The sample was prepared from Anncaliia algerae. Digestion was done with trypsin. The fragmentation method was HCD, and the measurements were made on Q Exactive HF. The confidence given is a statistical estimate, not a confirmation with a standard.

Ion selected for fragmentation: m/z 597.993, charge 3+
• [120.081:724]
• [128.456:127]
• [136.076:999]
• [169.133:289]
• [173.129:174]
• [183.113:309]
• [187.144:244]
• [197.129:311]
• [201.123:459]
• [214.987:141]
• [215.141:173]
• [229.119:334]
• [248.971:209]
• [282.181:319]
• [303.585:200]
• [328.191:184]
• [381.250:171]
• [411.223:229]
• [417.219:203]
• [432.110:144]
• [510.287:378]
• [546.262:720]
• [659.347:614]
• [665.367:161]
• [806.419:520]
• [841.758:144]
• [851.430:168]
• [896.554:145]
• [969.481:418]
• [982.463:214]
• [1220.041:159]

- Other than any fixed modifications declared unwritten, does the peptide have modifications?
  No, nothing to report.

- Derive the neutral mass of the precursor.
  Using (m/z − 1.00728) × 3, the mass is 1790.957 Da.

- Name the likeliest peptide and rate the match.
  EVVVTVPVYFLENQR [very strong, 99%]

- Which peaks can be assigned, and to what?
  417.219 -> y3 +NQR, 546.262 -> y4 +E, 659.347 -> y5 +L, 806.419 -> y6 +F, 969.481 -> y7 +Y, 229.119 -> b2 +EV, 328.191 -> b3 +V, 510.287 -> b5-H2O, 201.123 -> a2, 169.133 -> internal VP-CO, 197.129 -> internal VP, 120.081 -> immonium F, 136.076 -> immonium Y